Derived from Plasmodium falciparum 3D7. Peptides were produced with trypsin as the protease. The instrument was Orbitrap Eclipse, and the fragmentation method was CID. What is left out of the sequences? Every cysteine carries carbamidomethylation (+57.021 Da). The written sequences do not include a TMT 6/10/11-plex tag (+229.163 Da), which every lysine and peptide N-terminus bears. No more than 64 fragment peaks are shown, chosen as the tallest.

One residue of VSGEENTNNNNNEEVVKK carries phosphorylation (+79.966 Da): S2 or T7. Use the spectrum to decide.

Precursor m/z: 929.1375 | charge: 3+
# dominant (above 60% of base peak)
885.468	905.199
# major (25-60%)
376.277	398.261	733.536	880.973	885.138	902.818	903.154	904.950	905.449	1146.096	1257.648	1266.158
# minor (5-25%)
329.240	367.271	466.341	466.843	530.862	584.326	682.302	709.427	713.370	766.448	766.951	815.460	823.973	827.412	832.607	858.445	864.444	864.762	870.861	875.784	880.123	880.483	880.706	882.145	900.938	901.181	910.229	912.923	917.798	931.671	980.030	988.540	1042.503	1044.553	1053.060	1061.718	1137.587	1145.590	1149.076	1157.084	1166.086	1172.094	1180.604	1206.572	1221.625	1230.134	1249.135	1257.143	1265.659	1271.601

The modification is placed on S2, which gives VS(ph)GEENTNNNNNEEVVKK. The observation of b4 at 682.302 and y16²⁺ at 1145.590 is consistent with S2 and inconsistent with T7.

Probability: 99%
Annotated peaks: 329.24 = b1 | 367.27 = y2²⁺ | 376.28 = y1 | 398.26 = b2-H3PO4 | 466.34 = y4²⁺ | 466.84 = y4²⁺ isotope | 530.86 = y5²⁺ | 584.33 = b4-H3PO4 | 682.30 = b4 | 709.43 = y8²⁺ | 713.37 = b5-H3PO4 | 733.54 = y2 | 766.45 = y9²⁺ | 766.95 = y9²⁺ isotope | 827.41 = b6-H3PO4 | 832.61 = y3 | 880.48 = y11²⁺ | 931.67 = y4 | 1042.50 = b8-H3PO4 | 1145.59 = y16²⁺